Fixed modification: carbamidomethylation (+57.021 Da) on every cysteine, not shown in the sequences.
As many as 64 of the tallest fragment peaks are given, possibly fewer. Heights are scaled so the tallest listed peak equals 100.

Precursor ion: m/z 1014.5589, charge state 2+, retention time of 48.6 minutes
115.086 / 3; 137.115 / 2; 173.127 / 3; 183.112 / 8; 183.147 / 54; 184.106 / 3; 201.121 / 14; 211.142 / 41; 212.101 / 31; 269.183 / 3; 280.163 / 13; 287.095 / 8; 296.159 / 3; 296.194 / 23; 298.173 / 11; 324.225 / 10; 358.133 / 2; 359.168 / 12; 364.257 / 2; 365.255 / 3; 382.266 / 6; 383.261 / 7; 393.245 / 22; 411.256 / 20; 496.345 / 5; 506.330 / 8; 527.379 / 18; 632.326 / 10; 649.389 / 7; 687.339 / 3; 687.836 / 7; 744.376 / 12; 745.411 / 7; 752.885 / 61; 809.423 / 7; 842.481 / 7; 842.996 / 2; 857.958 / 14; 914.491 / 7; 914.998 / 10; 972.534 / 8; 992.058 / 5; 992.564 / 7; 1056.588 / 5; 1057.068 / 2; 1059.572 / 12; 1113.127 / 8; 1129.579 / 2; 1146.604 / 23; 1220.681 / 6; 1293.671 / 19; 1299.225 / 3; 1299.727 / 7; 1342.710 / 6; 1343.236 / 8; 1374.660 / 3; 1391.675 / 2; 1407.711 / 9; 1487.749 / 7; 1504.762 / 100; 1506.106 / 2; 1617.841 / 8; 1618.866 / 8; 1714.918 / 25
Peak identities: 632.326: y5 | 745.411: y6 | 972.534: y8 | 1059.572: y9 | 1146.604: y10 | 1293.671: y11 | 1407.711: y12 | 1504.762: y13 | 752.885: y13^2 | 1617.841: y14 | 809.423: y14^2 | 1714.918: y15 | 857.958: y15^2 | 914.491: y16^2 | 201.121: b2 | 411.256: b4 | 1129.579: y10-NH3 | 1487.749: y13-NH3 | 744.376: y13-NH3^2 | 183.112: b2-H2O | 296.194: b3-H2O | 393.245: b4-H2O | 506.330: b5-H2O | 173.127: a2 | 383.261: a4 | 183.147: internal-LP-CO | 184.106: internal-PN-CO | 211.142: internal-LP | 212.101: internal-PN | 280.163: internal-SLP-H2O | 298.173: internal-SLP | 324.225: internal-LPL | 359.168: internal-PNF | 914.998: y16^2 M+1
Top hit: ISLPLPNFSSLNLRETNL [confident]
Modifications: none; Monoisotopic mass: 2027.1051 Da; Mass error: -0.9 ppm; Precursor neutral mass: 2027.103 Da; Order taken from the database: I1-S2, L11-N12, R14-L18

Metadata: Species sampled: Homo sapiens. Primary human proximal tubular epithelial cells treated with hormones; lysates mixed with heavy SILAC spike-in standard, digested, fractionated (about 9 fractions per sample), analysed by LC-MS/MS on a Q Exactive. The peptide ions were fragmented by HCD.